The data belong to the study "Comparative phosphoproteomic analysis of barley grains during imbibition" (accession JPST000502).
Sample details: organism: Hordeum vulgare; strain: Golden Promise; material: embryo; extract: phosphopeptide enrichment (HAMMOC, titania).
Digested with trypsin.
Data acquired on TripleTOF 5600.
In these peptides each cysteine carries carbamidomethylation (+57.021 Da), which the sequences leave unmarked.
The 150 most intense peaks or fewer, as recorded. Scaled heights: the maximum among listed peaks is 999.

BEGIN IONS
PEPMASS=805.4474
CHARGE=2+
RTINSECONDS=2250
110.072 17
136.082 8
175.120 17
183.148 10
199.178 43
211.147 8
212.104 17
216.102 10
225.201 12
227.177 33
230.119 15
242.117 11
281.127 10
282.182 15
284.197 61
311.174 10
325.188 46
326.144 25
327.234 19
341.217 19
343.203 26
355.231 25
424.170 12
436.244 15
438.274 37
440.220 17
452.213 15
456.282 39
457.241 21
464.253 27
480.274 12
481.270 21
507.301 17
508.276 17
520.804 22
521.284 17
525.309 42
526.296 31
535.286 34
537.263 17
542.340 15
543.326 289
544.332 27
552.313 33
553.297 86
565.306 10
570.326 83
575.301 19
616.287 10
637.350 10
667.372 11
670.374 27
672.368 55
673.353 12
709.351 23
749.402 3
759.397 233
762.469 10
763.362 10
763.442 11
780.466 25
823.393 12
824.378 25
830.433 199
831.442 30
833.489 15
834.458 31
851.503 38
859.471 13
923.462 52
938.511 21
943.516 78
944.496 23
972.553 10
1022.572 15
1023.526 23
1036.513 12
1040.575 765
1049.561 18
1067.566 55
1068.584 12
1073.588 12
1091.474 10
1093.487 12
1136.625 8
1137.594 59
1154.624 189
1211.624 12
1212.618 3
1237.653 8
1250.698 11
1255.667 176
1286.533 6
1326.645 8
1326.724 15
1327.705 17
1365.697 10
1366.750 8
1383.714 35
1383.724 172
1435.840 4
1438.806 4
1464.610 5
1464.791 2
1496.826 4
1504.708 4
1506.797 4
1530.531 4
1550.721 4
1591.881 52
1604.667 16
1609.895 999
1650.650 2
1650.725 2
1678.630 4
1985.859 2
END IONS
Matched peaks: 175.120 [y1], 543.326 [y5], 672.368 [y6], 759.397 [y7], 830.433 [y8], 943.516 [y9], 1040.575 [y10], 1154.624 [y11], 1255.667 [y12], 1326.724 [y13], 1383.724 [y14], 1496.826 [y15], 227.177 [b2], 284.197 [b3], 355.231 [b4], 456.282 [b5], 570.326 [b6], 667.372 [b7], 780.466 [b8], 851.503 [b9], 1067.566 [b11], 525.309 [y5-H2O], 526.296 [y5-NH3], 1022.572 [y10-H2O], 1136.625 [y11-H2O], 1137.594 [y11-NH3], 1237.653 [y12-H2O], 1365.697 [y14-H2O], 438.274 [b5-H2O], 552.313 [b6-H2O], 553.297 [b6-NH3], 763.442 [b8-NH3], 833.489 [b9-H2O], 834.458 [b9-NH3], 1049.561 [b11-H2O], 199.178 [a2], 1609.895 [p], 212.104 [internal NP], 282.182 [internal PLA], 325.188 [internal NPL], 544.332 [y5 iso1], 831.442 [y8 iso1]
Possible identities: {"IIGATNPLASEPGTIR": "99%"}
Modifications: none; Calculated mass: 1608.8835 Da; Mass error: -2.0 ppm; Explained intensity: 80%; Bond coverage: 12 of 15